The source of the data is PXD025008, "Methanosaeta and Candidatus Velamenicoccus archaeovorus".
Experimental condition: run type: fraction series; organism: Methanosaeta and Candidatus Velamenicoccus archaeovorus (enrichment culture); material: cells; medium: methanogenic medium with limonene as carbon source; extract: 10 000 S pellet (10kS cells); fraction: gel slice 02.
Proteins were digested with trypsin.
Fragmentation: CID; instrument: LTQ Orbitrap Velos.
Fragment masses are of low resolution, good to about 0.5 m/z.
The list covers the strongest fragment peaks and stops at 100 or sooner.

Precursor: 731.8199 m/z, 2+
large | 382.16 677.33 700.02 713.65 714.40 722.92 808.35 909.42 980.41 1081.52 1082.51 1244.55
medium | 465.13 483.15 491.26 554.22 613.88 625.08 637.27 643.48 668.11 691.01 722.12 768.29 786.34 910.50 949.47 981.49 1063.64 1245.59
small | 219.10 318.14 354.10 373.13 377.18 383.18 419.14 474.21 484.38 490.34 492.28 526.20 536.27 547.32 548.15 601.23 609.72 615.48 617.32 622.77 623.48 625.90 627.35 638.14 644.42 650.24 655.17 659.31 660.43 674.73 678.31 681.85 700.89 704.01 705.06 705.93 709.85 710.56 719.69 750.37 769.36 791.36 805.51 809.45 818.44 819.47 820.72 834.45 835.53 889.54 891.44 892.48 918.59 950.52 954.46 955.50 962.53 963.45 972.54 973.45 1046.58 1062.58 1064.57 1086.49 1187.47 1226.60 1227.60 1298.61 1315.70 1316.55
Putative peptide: M[Oxidation]AYTATMWNTEK
Chance of being right: 0.99
Theoretical neutral mass: 1461.6268 Da
Bonds covered: 11 of 11
Observed mass: 1461.625 Da
Residues the ladder does not order: none
Fragment matches:
- b2, 219.10
- a3, 354.10
- y3, 377.18
- b3, 382.16
- b3 isotope, 383.18
- b4-H2O, 465.13
- y4-NH3, 474.21
- b4, 483.15
- y4, 491.26
- y4 isotope, 492.28
- a5, 526.20
- b5-H2O, 536.27
- b5, 554.22
- y10-H2O(2+), 613.88
- y10(2+), 622.77
- b6-H2O, 637.27
- b6-H2O isotope, 638.14
- b6, 655.17
- y5-H2O, 659.31
- y5, 677.33
- y5 isotope, 678.31
- prec-H2O(2+), 722.92
- b7-H2O, 768.29
- b7-H2O isotope, 769.36
- b7, 786.34
- y6-NH3, 791.36
- y6, 808.35
- y6 isotope, 809.45
- y7-H2O, 891.44
- y7-NH3, 892.48
- y7, 909.42
- y7 isotope, 910.50
- b8-H2O, 954.46
- b8-H2O isotope, 955.50
- y8-H2O, 962.53
- b8, 972.54
- b8 isotope, 973.45
- y8, 980.41
- y8 isotope, 981.49
- y9, 1081.52
- y9 isotope, 1082.51
- b9, 1086.49
- b10, 1187.47
- y10-H2O, 1226.60
- y10-H2O isotope, 1227.60
- y10, 1244.55
- y10 isotope, 1245.59
- y11, 1315.70
- b11, 1316.55